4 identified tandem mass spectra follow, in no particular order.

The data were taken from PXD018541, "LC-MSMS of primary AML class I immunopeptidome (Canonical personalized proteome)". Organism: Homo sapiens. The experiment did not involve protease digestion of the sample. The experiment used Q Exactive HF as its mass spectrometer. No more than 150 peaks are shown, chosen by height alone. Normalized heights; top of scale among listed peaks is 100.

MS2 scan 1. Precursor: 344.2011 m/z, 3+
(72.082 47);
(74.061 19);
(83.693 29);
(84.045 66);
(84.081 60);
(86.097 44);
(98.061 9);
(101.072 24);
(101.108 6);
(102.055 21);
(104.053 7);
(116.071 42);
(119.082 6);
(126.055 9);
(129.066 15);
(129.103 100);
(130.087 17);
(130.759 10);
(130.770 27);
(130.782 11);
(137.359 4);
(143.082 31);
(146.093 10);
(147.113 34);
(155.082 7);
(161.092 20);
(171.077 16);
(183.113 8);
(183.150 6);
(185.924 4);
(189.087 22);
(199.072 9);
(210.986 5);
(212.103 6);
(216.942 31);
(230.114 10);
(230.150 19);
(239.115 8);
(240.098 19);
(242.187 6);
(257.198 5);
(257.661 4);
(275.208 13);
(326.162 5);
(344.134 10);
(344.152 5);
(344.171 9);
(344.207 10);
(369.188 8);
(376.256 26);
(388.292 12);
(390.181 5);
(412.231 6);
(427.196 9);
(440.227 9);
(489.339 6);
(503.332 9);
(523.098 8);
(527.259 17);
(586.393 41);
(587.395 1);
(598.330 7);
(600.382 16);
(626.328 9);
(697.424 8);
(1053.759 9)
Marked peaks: y1^2 74.061; imm. Q-NH3 84.045; imm. K-NH3 84.081; imm. L/I 86.097; imm. Q 101.072; imm. K 101.108; y1-H2O 129.103; y1-NH3 130.087; y1 147.113; a2 161.092; b2-H2O 171.077; b2 189.087; y2-H2O 257.198; y2 275.208; y3 376.256; b4-H2O 427.196; y4 489.339; y5 586.393; y5 13C 587.395; y6-NH3 697.424
Sequence: STQQPLTKK, 99%
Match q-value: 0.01 | Protein: Tyrosine-protein kinase Fes/Fps (FES, P07332) | Neutral mass: 1029.581 Da

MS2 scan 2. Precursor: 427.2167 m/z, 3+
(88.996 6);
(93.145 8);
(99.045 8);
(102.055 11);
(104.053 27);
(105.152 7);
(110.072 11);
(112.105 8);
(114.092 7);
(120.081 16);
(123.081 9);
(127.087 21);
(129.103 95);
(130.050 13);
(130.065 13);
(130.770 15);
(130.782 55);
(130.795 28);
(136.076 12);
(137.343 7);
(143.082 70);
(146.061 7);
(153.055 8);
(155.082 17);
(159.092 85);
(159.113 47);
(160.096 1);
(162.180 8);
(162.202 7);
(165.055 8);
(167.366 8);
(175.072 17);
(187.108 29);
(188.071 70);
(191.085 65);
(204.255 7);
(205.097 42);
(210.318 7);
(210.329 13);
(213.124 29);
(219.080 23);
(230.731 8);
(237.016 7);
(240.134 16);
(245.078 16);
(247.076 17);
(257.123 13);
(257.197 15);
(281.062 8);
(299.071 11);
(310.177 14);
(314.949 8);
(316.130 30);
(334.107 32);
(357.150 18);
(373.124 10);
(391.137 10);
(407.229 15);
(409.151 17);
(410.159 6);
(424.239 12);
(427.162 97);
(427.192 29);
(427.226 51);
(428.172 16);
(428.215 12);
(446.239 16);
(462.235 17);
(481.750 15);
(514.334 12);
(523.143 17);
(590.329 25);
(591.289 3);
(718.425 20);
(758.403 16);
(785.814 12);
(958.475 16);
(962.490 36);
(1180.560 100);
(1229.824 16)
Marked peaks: imm. E 102.055; imm. M 104.053; imm. W 159.092; a2 159.113; imm. W 13C 160.096; b2 187.108; y1 205.097; y2-H2O 316.130; int. SMD 334.107; y6^2 424.239; y3 462.235; y7^2 481.750; int. EKKK 514.334; y4 590.329; y5 718.425; y7 962.490; y9 1180.560
Sequence: VSMDEKKKEW, 99%
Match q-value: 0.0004 | Protein: Surfeit locus protein 4 (SURF4, O15260) | Neutral mass: 1278.628 Da

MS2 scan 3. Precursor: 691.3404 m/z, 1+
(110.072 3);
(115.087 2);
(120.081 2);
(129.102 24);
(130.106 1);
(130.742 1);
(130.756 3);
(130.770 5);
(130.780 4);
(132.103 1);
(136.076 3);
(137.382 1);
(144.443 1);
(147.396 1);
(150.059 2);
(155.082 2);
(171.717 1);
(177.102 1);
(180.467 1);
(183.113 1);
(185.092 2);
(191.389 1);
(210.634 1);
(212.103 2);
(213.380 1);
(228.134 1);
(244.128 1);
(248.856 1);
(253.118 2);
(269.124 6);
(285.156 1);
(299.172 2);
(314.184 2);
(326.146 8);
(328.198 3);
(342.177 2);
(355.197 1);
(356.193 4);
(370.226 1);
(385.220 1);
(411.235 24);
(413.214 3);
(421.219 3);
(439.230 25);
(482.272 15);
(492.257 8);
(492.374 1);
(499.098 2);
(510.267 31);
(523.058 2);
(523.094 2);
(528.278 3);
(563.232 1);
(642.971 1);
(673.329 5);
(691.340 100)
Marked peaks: imm. Y 136.076; b2 155.082; b3 212.103; int. GGL 228.134; y2 253.118; b4 269.124; int. GGGL 285.156; int. GGLA 299.172; b5 326.146; a6 411.235; b6-H2O 421.219; b6 439.230; a7 482.272; b7-H2O 492.257; b7 510.267; p-H2O 673.329; p 691.340
Sequence: PGGGGLAY, 99%
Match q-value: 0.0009 | Protein: RNA-binding protein MEX3B (MEX3B, Q6ZN04) | Neutral mass: 690.333 Da

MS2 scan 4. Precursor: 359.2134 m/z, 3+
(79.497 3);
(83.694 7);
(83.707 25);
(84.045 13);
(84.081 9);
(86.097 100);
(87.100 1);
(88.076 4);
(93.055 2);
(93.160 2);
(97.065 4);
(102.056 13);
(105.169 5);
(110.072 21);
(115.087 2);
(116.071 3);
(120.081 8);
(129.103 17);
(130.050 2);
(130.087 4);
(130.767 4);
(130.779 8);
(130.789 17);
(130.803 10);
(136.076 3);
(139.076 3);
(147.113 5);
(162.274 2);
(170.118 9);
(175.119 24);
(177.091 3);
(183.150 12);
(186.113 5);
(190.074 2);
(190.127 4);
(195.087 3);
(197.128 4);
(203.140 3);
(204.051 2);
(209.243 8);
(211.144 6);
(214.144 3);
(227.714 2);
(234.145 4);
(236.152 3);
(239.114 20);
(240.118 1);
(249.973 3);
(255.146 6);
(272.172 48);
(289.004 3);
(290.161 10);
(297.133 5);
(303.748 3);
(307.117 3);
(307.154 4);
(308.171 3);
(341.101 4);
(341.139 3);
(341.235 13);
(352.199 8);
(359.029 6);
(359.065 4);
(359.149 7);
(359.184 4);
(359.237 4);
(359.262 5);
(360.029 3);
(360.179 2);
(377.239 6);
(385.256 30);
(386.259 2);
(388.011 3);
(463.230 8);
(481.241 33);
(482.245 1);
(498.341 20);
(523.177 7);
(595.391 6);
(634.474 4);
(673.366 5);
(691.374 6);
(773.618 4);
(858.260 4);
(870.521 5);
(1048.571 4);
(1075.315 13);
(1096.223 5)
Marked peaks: imm. E-H2O 84.045; imm. L/I 86.097; imm. L/I 13C 87.100; imm. E 102.056; imm. H 110.072; y1 175.119; int. PL-CO 183.150; int. PL 211.144; b2 239.114; b2 13C 240.118; y2-NH3 255.146; y2 272.172; b3 352.199; y3 385.256; y3 13C 386.259; b4-H2O 463.230; b4 481.241; b4 13C 482.245; y4 498.341; y5 595.391; b6-H2O 673.366; b6 691.374
Sequence: HTLEPLIPR, 99%
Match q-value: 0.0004 | Protein: Scaffold protein ILK (ILK, Q13418) | Neutral mass: 1074.618 Da